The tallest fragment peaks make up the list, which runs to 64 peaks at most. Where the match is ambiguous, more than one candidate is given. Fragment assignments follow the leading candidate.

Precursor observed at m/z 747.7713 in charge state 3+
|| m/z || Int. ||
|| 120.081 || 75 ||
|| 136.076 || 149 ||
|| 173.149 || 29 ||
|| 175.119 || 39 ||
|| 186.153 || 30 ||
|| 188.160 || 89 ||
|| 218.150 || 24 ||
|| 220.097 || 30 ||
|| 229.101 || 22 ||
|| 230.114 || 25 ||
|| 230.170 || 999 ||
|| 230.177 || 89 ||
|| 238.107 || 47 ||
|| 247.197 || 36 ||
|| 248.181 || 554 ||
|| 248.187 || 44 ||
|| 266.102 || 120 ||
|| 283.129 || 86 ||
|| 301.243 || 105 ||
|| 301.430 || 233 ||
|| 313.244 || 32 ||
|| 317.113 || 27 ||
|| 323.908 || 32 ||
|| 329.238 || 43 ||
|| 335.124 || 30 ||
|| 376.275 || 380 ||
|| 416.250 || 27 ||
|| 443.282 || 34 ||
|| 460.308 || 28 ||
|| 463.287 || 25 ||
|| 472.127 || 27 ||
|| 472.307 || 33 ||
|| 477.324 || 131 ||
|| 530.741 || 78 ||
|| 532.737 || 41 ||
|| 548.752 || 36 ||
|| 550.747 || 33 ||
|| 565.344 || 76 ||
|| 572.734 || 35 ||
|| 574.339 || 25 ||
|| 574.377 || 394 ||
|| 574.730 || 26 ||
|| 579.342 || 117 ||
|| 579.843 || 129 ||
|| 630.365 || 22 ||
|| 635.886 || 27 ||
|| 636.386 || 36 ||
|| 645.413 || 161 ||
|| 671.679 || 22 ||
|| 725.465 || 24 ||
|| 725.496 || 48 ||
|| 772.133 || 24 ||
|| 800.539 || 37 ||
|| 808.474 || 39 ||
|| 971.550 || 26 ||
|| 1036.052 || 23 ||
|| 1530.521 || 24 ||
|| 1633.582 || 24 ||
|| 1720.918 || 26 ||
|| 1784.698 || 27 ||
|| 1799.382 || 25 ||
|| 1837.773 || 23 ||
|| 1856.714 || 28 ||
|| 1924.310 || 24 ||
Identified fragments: y1 376.275, y2 477.324, y3 574.377, y4 645.413, y5 808.474, y6 971.550, b1 329.238, b2 443.282, b3 800.539, b6²⁺ 579.342, b7²⁺ 635.886, a1 301.243, immonium Y 136.076, whole tag 230.170, b6²⁺ iso1 579.843, b7²⁺ iso1 636.386
Hits: {"(tmt)-VNK(tmt)PMELYYAPTK(tmt)": 0.99}
Mods: a TMT 6/10/11-plex tag on the N-terminus, a TMT 6/10/11-plex tag on K3 and a TMT 6/10/11-plex tag on K13 | Calculated mass: 2240.2847 Da | Precursor mass error: +3.3 ppm | Cleavages seen: 10 of 12 | Protein's organism: Mus musculus | Precursor neutral mass: 2240.292 Da

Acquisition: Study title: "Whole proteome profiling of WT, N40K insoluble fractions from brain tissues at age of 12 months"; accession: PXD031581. The sample is from Mus musculus. Recorded for this sample: run type: fraction series; material: hippocampus; time: 12 months of age; extract: RIPA-insoluble fraction (8 M urea, 2% SDS); tmt mix: wild type and N40K transgenic; fraction: 29. The sample was digested using trypsin. Spectra were recorded on Q Exactive HF using HCD fragmentation.